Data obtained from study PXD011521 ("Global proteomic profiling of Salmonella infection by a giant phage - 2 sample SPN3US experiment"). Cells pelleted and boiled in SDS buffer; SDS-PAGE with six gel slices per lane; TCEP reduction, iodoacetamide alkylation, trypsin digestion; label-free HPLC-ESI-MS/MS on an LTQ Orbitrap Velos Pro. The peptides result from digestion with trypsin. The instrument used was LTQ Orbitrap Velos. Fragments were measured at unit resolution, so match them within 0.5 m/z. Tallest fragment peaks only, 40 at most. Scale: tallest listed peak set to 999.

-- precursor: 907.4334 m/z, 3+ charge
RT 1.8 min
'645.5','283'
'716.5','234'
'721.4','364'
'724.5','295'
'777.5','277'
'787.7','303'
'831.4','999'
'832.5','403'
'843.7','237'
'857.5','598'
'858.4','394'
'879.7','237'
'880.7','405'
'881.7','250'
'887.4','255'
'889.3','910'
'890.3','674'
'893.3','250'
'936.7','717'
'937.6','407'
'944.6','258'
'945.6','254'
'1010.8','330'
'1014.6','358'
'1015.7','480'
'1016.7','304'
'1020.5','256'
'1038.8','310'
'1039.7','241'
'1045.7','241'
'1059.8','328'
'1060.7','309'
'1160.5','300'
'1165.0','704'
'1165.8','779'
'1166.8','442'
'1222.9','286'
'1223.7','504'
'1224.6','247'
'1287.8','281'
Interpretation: DPVMDYPAMAQDLLDTLDAQQIEK
Confidence: 0.90
PTMs: none | Calculated monoisotopic mass: 2719.2721 Da | Precursor mass error: +2.3 ppm | Explained intensity: 35% | Backbone bonds with an ion: 11 of 23 | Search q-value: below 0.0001 | Measured neutral mass: 2719.278 Da | Residues whose order the peaks leave open: D1-Y6, P7-M9, A10-L13, Q20-I22
Ion assignments: 645.5 is y5; 716.5 is y6; 721.4 is b6; 724.5 is b13^2+; 831.4 is y7; 832.5 is y7 isotope; 889.3 is b8 or b16^2+; 944.6 is y8; 1020.5 is b9; 1038.8 is b19^2+; 1045.7 is y9; 1160.5 is y10; 1222.9 is b22^2+; 1287.8 is b23^2+